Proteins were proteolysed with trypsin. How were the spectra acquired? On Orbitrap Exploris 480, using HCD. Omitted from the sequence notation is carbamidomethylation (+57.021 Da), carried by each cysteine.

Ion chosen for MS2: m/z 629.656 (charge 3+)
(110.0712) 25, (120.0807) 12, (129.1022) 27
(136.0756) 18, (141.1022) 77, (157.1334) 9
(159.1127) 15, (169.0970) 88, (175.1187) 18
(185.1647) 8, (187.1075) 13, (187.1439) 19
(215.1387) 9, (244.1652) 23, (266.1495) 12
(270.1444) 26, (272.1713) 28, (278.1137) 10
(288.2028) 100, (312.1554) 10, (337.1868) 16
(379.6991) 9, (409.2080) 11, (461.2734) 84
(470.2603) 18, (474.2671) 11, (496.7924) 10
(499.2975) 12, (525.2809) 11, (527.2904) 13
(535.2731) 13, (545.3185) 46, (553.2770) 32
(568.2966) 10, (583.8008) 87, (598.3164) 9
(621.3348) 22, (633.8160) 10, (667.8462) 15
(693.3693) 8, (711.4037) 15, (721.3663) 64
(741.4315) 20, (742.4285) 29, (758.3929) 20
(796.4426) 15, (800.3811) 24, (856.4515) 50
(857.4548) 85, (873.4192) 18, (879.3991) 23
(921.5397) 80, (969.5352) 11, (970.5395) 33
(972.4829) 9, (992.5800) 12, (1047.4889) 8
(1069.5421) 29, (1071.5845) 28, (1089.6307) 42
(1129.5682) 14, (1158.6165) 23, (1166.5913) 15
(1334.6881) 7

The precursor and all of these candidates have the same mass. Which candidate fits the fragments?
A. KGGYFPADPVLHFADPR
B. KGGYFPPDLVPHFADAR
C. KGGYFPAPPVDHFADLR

C fits best. Looking at matched b and y ions, we get 8 for A, 4 for B and 19 for C.

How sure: 99%
Assigned peaks: 110.0712 is immonium H; 120.0807 is immonium F; 136.0756 is immonium Y; 169.0970 is b2-NH3; 175.1187 is y1; 266.1495 is int. PAP; 278.1137 is int. GGY; 288.2028 is y2; 312.1554 is int. PVD; 379.6991 is y6++; 409.2080 is int. PPVD; 474.2671 is y4; 525.2809 is a5; 535.2731 is y9++; 553.2770 is b5; 583.8008 is y10++; 621.3348 is y5; 633.8160 is b12++; 667.8462 is y12++; 693.3693 is a7; 721.3663 is b7; 758.3929 is y6; 800.3811 is b15++; 873.4192 is y7; 972.4829 is y8; 1069.5421 is y9; 1129.5682 is b11; 1166.5913 is y10; 1334.6881 is y12